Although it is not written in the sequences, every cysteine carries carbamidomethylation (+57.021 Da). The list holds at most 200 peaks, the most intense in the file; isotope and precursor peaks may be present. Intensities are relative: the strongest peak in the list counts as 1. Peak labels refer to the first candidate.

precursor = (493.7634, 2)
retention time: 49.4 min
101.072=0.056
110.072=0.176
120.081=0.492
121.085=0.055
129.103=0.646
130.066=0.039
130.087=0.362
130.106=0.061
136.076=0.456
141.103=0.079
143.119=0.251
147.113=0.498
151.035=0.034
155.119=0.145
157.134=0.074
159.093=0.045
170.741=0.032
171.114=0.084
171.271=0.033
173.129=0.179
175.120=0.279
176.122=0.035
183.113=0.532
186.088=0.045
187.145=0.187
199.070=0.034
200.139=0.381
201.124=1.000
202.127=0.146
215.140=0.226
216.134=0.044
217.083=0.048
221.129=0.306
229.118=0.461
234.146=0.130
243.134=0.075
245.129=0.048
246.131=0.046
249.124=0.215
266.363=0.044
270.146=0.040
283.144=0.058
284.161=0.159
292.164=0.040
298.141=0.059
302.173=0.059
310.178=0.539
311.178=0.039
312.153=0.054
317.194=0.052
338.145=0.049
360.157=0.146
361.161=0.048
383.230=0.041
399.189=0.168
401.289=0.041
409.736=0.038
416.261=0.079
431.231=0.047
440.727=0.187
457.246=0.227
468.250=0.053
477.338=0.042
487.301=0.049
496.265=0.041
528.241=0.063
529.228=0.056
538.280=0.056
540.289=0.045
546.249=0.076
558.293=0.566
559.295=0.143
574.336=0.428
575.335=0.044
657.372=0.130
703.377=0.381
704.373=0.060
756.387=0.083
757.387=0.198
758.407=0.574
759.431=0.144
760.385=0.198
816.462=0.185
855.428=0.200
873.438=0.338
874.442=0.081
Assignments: y1 147.11 | y2 310.18 | y3 457.25 | y4 558.29 | y6 758.41 | y7 873.44 | b2 229.12 | y1-H2O 129.10 | y1-NH3 130.09 | y2-H2O 292.16 | y4-H2O 540.29 | y7-H2O 855.43 | b3-H2O 312.15 | a2 201.12 | a3 302.17 | int(DT-H2O) 199.07 | int(DT) 217.08 | int(TF-CO) 221.13 | int(TF) 249.12 | immonium F 120.08 | immonium Y 136.08 | immonium F 13C 121.09 | y1-H2O 13C 130.11 | a2 13C 202.13 | y2 13C 311.18 | y4 13C 559.30 | y7 13C 874.44
Match: LDTVTFYK (confidence 99%)
Elemental formula: C47H71N9O14; Calculated mass: 985.5120 Da; Error: +0.2 ppm; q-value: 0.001; Taxon: Homo sapiens; Precursor neutral mass: 985.512 Da; Residues the ladder does not order: T3-V4

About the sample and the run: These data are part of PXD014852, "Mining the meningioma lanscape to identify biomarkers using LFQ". Source organism: Homo sapiens. Sample details: material: brain tumor tissue; clinical group: meningioma. The protein sample was treated with trypsin for digestion. Instrument: Q Exactive, HCD.